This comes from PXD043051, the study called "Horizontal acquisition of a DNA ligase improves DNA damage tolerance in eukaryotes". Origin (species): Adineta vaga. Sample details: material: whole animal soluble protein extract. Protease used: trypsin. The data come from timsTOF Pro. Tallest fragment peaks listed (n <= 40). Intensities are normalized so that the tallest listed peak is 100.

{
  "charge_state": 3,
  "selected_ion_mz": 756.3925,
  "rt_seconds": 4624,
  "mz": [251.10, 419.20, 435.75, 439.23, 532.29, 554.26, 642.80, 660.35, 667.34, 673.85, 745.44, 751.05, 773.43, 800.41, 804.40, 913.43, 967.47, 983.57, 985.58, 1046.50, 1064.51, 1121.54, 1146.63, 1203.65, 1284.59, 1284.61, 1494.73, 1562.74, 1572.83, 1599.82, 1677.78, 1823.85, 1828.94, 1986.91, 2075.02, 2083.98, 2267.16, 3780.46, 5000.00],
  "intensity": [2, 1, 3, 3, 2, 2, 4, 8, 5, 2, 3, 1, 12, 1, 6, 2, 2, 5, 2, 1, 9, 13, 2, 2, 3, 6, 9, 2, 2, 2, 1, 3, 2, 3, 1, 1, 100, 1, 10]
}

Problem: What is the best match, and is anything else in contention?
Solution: RFDLQLPLYGPYHIDYTR (99%)

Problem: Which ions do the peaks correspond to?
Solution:
439.23 y3+
554.26 y4+
667.34 y5+
804.40 y6+
967.47 y7+
1064.51 y8+
1121.54 y9+
1284.61 y10+
642.80 y10++
1494.73 y12+
419.20 b3+
532.29 b4+
660.35 b5+
773.43 b6+
435.75 b7++
983.57 b8+
1146.63 b9+
1203.65 b10+
1828.94 b15+
1046.50 y8-H2O+
2075.02 b17-H2O+
745.44 a6+
2267.16 p+

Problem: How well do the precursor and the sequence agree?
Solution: m/z calculated: 756.3918. Resulting error: +1.0 ppm.

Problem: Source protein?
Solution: BING4 C-terminal domain-containing protein (EDS130_LOCUS423, A0A813MDS7, Adineta ricciae), residues 70 to 87; it is shared, with other genes numbering 1.